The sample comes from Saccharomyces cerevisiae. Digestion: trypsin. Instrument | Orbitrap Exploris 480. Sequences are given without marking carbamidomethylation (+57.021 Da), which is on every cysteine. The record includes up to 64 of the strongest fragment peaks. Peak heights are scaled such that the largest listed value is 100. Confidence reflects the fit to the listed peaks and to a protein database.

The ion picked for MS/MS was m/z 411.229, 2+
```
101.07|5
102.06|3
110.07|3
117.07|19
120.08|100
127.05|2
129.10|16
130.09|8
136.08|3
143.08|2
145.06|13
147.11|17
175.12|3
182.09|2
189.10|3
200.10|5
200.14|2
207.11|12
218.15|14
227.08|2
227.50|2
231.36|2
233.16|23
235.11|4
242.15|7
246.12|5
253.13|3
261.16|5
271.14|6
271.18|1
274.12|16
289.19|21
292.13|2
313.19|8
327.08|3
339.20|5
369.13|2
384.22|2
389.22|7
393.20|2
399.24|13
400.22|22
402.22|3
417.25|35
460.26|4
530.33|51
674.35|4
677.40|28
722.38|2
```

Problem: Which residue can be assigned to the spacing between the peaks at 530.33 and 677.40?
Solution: The distance between the peaks is 147.07, which fits the residue mass of phenylalanine (F), 147.07.

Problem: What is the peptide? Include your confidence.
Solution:
1. GSFIQAAK	firm, 99%

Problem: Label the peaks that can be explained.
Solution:
101.07  Imm-Q
117.07  a2+
120.08  Imm-F
127.05  b2-H2O+
129.10  y1-H2O+
130.09  y1-NH3+
143.08  AA internal
145.06  b2+
147.11  y1+
200.10  QA internal
200.14  y2-H2O+
207.11  SF-CO internal
218.15  y2+
233.16  FI-CO internal
235.11  SF internal
242.15  IQ internal
261.16  FI internal
271.14  QAA internal
271.18  y3-H2O+
274.12  b3-H2O+
289.19  y3+
292.13  b3+
313.19  IQA internal
339.20  y6++
384.22  IQAA internal
389.22  FIQ internal
399.24  y4-H2O+
400.22  y4-NH3+
402.22  p-H2O++
417.25  y4+
460.26  FIQA internal
530.33  y5+
677.40  y6+

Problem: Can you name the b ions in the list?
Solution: b2 and b3.